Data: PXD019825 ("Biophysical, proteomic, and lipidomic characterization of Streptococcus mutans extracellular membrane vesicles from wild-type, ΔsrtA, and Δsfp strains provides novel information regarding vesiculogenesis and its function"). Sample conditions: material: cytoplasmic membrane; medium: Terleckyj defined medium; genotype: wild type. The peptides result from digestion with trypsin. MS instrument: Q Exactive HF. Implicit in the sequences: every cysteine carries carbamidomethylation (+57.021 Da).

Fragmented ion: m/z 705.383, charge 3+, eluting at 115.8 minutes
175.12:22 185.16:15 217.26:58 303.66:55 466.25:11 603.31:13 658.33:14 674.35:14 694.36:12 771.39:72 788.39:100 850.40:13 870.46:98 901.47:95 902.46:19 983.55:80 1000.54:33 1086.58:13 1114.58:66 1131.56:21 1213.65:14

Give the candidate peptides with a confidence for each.
  AIDRSDIVLMVLNAEEGIR 99%

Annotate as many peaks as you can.
y1 175.12 | y5 603.31 | y6 674.35 | y7 788.39 | y8 901.47 | y9 1000.54 | y10 1131.56 | b6 658.33 | b7 771.39 | b8 870.46 | b9 983.55 | b10 1114.58 | b11 1213.65

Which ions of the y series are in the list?
y1, y5, y6, y7, y8, y9 and y10.

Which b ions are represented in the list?
b6, b7, b8, b9, b10 and b11.